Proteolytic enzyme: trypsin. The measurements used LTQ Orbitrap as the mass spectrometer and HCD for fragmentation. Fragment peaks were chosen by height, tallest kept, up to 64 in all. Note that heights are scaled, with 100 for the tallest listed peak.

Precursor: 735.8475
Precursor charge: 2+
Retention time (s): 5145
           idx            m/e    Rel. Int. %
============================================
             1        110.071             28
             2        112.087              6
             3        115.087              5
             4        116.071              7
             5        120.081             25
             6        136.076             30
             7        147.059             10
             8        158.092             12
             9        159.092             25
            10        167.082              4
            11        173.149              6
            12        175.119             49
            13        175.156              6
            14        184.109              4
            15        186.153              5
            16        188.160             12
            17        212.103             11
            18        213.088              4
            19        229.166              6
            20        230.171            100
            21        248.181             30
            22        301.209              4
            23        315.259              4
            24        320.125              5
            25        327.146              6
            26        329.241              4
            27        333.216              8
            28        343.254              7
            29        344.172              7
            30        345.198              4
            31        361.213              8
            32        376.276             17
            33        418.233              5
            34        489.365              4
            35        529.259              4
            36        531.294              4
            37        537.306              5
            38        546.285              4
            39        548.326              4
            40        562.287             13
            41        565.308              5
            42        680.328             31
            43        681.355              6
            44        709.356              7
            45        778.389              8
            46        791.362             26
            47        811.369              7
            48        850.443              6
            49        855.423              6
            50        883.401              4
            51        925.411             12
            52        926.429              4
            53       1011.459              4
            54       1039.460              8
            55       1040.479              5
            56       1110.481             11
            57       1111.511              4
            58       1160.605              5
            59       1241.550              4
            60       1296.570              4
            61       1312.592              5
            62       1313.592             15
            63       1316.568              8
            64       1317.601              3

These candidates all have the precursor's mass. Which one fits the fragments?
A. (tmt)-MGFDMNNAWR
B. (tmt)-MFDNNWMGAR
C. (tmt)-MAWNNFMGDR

A, sequence (tmt)-MGFDMNNAWR. The b and y ion matches total 12 for A, 4 for B and 5 for C.

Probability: 99%
What each peak is: 112.087 -> Imm-R-NH3, 120.081 -> Imm-F, 158.092 -> y1-NH3, 159.092 -> Imm-W, 175.119 -> y1, 230.171 -> tag ion, 320.125 -> int GFD, 333.216 -> a1, 344.172 -> y2-NH3, 361.213 -> b1, 418.233 -> b2, 529.259 -> y4-NH3, 537.306 -> a3, 546.285 -> y4, 565.308 -> b3, 680.328 -> b4, 791.362 -> y6, 811.369 -> b5, 925.411 -> b6, 1011.459 -> a7, 1039.460 -> b7, 1110.481 -> b8, 1296.570 -> b9